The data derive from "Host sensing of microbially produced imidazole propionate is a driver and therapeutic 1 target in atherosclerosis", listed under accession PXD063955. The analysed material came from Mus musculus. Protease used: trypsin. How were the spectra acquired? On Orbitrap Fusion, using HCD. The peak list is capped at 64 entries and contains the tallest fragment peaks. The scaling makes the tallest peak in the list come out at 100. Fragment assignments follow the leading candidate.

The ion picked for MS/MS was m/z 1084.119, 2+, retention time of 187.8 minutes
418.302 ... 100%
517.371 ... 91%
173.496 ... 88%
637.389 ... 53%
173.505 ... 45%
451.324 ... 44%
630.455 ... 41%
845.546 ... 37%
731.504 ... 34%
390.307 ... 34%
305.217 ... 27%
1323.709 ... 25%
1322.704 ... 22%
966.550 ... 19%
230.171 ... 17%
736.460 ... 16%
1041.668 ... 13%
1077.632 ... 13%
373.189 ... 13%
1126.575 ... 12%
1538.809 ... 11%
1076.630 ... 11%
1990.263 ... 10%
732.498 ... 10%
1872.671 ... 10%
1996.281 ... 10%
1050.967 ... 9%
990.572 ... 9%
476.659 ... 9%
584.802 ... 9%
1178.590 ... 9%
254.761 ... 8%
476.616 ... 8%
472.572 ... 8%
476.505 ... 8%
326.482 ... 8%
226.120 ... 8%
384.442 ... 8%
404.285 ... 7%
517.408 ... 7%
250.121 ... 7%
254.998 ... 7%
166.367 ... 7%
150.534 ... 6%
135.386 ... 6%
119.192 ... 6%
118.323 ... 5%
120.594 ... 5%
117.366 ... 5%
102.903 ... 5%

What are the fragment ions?
intact tag (305.22); a1 (390.31); b1 (418.30); y1 (451.32); b2 (517.37); b3 (630.46); y3 (637.39); b4 (731.50); y4 (736.46); b5 (845.55); y6 (966.55); b7 (1041.67); y7 (1126.58); y9 (1322.70); y9 isotope (1323.71)

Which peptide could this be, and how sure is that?
(tmtpro)-IVLTNPVC(cam)TEVGEK(tmtpro)
Assignment confidence: 99%
Other contenders: none

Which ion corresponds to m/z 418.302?
Peak m/z 418.302 -> b1: the first residue (I), charge 1+.

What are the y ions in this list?
y1, y3, y4, y6, y7 and y9.